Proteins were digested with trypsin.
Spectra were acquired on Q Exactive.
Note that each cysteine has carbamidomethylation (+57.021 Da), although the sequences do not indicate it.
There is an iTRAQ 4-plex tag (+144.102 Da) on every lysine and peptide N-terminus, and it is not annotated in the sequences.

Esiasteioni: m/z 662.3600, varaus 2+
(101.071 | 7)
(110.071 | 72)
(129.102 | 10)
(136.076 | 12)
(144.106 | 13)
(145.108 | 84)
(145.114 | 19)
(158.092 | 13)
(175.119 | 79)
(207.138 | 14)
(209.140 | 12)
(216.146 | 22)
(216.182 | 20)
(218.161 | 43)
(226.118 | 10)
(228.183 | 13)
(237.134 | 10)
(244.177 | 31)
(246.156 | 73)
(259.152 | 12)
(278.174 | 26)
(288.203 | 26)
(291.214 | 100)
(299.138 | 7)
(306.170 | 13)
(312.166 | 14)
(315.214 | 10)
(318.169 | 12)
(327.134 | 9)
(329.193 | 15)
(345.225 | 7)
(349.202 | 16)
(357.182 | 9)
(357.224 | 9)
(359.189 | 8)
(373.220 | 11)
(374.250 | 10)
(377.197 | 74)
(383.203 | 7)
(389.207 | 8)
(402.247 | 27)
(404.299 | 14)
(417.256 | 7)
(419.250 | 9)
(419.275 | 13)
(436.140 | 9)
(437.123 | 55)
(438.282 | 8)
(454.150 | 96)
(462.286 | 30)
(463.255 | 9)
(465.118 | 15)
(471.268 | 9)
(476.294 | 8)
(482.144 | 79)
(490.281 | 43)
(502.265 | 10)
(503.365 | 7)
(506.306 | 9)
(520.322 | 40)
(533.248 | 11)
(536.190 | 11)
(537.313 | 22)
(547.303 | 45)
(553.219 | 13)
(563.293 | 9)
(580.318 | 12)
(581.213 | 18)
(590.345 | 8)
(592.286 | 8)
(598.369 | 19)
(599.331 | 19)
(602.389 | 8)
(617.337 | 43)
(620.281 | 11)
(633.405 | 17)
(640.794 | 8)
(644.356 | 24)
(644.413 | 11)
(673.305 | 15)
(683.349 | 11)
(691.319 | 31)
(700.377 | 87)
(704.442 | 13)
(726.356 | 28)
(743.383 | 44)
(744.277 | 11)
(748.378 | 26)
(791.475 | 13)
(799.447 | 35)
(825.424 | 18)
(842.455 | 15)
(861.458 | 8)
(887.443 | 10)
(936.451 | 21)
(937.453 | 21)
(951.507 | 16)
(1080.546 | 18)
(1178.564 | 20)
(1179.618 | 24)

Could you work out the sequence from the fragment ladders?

A precursor at m/z 662.3600 with charge 2+ means a neutral mass of 1322.705 Da.

From a start of water plus a proton (19.018), the y ions read from the C-terminal end:
y1 291.214: +272.196 = K(+144.10)
y2 419.275: +128.061 = Q
y3 520.322: +101.047 = T
y4 633.405: +113.083 = L/I
y5 704.442: +71.037 = A
y6 791.475: +87.033 = S
y7 951.507: +160.032 = C(+57.02)
y8 1080.546: +129.039 = E
The last y ion falls 243.17 short of MH+, which corresponds to V with the terminal +144.10

For the b series, read from the N-terminus and start from a proton (1.007):
b1 244.177: +243.170 = V with the terminal +144.10
b2 373.220: +129.043 = E
b3 533.248: +160.028 = C(+57.02)
b4 620.281: +87.033 = S
b5 691.319: +71.038 = A

The matched peptide reads VECSALTQK and has a calculated mass of 1322.711 Da. The steps do not tell L from I, so the letters chosen there are not shown by the ladders.

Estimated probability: 0.99
Fragment matches:
291.214 y1
145.108 intact tag
520.322 y3
691.319 b5
244.177 b1
402.247 y2-NH3
216.182 a1
1080.546 y8
633.405 y4
951.507 y7
673.305 b5-H2O
791.475 y6
419.275 y2
704.442 y5
533.248 b3
620.281 b4
373.220 b2
887.443 b7-H2O
592.286 a4
101.071 immonium Q
345.225 a2